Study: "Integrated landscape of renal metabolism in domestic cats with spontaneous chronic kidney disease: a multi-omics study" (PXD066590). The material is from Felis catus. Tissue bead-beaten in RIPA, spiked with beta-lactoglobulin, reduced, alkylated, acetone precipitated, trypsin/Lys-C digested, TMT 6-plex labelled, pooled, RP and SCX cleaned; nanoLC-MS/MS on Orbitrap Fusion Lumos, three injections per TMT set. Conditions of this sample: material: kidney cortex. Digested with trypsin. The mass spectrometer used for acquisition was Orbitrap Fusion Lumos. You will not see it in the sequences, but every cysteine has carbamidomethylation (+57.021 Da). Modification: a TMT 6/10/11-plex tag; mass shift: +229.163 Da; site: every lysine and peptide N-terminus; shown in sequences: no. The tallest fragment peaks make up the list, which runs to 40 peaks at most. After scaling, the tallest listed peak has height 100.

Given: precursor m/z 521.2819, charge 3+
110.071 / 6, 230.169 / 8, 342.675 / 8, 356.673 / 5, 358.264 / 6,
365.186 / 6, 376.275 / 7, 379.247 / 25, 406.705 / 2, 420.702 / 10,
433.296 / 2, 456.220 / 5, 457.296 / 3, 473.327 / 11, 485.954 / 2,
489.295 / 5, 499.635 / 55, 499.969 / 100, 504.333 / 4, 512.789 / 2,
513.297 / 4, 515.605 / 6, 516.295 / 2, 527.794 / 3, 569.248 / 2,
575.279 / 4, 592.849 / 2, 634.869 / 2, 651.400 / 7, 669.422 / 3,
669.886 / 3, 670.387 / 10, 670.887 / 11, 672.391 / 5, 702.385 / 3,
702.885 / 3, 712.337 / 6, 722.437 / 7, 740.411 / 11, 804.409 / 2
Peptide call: QCGHQAFQK
Match confidence: 99%
Mods: only the fixed ones
Mass error: +0.1 ppm
Bond coverage: 6 of 8
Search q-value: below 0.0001
Protein match: ATP-dependent (S)-NAD(P)H-hydrate dehydratase (CARKD, A0ABI7WHA6)
Location: 286-294
Protein's organism: Felis catus
Measured neutral mass: 1560.824 Da
Residues the ladder does not order: Q1-G3
Explained peaks: imm. H at 110.071; cleaved tag at 230.169; b4²⁺ at 356.673; y1-H2O at 358.264; y1 at 376.275; b5²⁺ at 420.702; b6²⁺ at 456.220; y2 at 504.333; p-NH3³⁺ at 515.605; b3 at 575.279; y3 at 651.400; b4 at 712.337; y4 at 722.437